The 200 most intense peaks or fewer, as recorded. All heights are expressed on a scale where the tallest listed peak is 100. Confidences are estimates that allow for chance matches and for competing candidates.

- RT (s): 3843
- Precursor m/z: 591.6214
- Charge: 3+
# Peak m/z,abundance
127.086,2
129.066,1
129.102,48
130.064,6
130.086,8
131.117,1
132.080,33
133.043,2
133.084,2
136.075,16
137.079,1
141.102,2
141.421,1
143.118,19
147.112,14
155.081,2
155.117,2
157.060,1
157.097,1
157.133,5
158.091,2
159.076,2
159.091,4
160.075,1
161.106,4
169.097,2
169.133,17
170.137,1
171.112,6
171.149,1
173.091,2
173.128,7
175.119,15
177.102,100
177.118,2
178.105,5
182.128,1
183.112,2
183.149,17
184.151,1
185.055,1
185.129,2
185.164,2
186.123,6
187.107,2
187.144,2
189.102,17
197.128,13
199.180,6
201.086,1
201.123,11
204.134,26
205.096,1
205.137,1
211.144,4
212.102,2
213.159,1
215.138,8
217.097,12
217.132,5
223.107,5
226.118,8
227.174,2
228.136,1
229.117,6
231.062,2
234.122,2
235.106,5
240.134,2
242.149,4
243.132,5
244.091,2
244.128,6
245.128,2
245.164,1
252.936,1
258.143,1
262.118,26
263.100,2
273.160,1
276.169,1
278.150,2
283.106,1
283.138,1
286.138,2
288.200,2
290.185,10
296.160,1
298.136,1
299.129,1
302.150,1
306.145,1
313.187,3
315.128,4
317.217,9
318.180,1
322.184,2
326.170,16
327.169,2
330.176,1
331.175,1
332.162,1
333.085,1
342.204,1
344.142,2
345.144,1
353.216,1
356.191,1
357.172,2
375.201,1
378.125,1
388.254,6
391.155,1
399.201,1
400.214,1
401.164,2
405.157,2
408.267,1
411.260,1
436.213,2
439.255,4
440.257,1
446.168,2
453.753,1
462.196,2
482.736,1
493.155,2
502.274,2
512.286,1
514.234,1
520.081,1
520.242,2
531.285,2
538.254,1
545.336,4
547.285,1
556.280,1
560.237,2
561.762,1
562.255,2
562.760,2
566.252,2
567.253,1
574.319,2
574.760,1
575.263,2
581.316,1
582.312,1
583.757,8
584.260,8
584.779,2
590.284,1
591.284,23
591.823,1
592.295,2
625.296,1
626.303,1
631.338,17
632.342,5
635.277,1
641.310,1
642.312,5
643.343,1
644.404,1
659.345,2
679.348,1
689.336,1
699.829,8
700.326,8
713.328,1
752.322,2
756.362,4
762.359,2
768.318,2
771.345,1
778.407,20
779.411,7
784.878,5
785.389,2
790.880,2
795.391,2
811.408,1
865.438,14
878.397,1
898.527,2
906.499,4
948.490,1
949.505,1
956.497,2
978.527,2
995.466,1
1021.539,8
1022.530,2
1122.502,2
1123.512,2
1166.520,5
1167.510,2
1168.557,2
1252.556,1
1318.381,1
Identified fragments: 147.11 is y_1; 204.13 is y_2; 317.22 is y_3; 388.25 is y_4; 574.32 is y_6; 631.34 is y_7; 778.41 is y_8; 906.50 is y_9; 453.75 is y_9²⁺; 642.31 is y_12²⁺; 699.83 is y_13²⁺; 756.36 is y_14²⁺; 784.88 is y_15²⁺; 205.10 is b_1; 262.12 is b_2; 375.20 is b_3; 752.32 is b_6; 129.10 is y_1-H2O; 130.09 is y_1-NH3; 186.12 is y_2-H2O; 187.11 is y_2-NH3; 177.10 is a_1; 234.12 is a_2; 242.15 is internal ALG; 244.09 is internal GGE; 286.14 is internal GID; 315.13 is internal GGEA; 344.14 is internal IDD; 401.16 is internal GIDD; 493.16 is internal DDFD; 178.11 is a_1+i; 205.14 is y_2+i; 632.34 is y_7+i; 700.33 is y_13²⁺+i; 779.41 is y_8+i
Shortlist:
- [Carbamidomethyl]-FGIDDFDKFGGEALGK, 85%
Elemental formula: C81H117N19O26 | Precursor error: +0.4 ppm | Matched intensity: 39% | Bond coverage: 13 of 15 | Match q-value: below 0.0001

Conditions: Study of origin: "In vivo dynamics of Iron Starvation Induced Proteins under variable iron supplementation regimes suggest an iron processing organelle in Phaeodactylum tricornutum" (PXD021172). The sample under study is from Phaeodactylum tricornutum. Cells grown in Mf medium, then 3 days iron-deficient ± 1 µM Ga(III)-DFCH; sonication with digitonin, acetone precipitation, trypsin digestion, ZipTip desalting; nanoLC C18 50 cm, 2 h gradient, Q Exactive Plus, HCD Top20 DDA. Recorded for this sample: material: cells. Enzyme: trypsin. MS/MS acquired on Q Exactive Plus.